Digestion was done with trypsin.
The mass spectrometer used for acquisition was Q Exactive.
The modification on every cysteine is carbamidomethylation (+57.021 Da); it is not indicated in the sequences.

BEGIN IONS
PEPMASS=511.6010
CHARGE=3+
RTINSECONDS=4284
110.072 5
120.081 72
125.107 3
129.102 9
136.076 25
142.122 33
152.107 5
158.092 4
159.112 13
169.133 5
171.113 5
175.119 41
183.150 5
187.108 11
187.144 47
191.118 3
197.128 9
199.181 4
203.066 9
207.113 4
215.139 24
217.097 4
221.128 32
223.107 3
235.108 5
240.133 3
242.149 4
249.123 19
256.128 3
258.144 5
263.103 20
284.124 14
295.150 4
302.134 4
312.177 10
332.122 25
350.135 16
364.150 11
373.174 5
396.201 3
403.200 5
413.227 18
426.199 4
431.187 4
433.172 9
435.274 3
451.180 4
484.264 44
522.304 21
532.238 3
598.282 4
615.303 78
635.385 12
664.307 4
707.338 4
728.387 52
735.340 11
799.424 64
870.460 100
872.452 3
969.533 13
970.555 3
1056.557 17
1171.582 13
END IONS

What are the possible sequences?
ITFDSVAAIMATHR, very strong

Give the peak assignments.
870.460	y8
615.303	y5
120.081	Imm-F
799.424	y7
728.387	y6
187.144	a2
484.264	y4
175.119	y1
221.128	TF-CO internal
332.122	FDS-H2O internal
215.139	b2
263.103	FD internal
249.123	TF internal
413.227	y3
1056.557	y10
350.135	FDS internal
284.124	DSV-H2O internal
159.112	SV-CO internal
969.533	y9
1171.582	y11
187.108	SV internal
364.150	TFD internal
312.177	y2
203.066	DS internal
197.128	b2-H2O
110.072	Imm-H
235.108	FD-CO internal
171.113	VA internal
373.174	DSVA internal
258.144	SVA internal
451.180	TFDS internal
302.134	DSV internal
158.092	y1-NH3
242.149	VAA internal
207.113	y3 2+
598.282	y5-NH3
295.150	y2-NH3
396.201	y3-NH3
240.133	SVA-H2O internal